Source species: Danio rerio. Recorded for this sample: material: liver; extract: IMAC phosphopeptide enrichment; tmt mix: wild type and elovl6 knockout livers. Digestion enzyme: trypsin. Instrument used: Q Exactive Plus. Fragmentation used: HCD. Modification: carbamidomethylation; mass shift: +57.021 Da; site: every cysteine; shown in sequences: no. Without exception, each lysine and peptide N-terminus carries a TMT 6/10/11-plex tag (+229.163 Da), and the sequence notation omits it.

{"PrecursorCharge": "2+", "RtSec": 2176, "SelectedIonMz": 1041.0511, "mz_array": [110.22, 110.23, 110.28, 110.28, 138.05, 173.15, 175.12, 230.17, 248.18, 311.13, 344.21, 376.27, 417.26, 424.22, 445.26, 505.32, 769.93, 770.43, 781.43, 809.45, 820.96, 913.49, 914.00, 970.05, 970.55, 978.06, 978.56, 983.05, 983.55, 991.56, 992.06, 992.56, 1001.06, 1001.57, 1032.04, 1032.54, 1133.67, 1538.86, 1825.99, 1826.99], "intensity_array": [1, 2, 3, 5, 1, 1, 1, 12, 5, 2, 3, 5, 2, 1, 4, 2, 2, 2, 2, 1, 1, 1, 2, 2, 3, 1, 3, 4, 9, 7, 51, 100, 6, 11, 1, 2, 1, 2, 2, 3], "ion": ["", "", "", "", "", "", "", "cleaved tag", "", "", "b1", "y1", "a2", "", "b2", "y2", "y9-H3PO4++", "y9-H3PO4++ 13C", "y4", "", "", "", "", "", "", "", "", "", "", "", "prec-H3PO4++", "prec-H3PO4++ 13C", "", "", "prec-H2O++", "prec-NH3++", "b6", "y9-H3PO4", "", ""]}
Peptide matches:
- NTPSFKS[Phospho]FEEK (good)
Modified residues: phosphorylation on S7; Precursor mass error: +1.2 ppm; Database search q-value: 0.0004; Protein: Tumor protein D52 isoform X1 (tpd52, A0A8M2B6H9); Residues: 191-201; Protein's organism: Danio rerio; Observed mass: 2080.088 Da; Order not shown by the fragments: P3-K6, F8-E9